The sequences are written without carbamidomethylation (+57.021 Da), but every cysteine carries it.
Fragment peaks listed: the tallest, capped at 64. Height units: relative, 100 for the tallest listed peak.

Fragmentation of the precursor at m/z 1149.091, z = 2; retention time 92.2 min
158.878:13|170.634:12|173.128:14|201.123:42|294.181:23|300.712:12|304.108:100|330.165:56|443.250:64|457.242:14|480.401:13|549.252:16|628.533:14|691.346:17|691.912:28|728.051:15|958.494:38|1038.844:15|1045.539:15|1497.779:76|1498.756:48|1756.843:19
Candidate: TVELVEEPIQNSPGLSFYFK
Assignment confidence: fairly high
PTMs: none
Calculated monoisotopic mass: 2296.1627 Da
Matched intensity: 54%
Bonds covered: 9 of 19
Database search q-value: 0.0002
Observed mass: 2296.167 Da
Fragment ions: 173.13 (a2) | 201.12 (b2) | 294.18 (y2) | 330.17 (b3) | 443.25 (b4) | 457.24 (y3) | 691.35 (y5) | 958.49 (y8) | 1045.54 (y9) | 1497.78 (y13)

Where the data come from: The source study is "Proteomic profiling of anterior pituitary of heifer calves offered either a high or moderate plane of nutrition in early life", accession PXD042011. The sample was prepared from Bos taurus. Conditions of this sample: material: anterior pituitary; treatment: high plane of nutrition; time: 21 weeks of age. Enzymatic digestion was performed using trypsin. MS instrument: Q Exactive HF | fragmentation: HCD.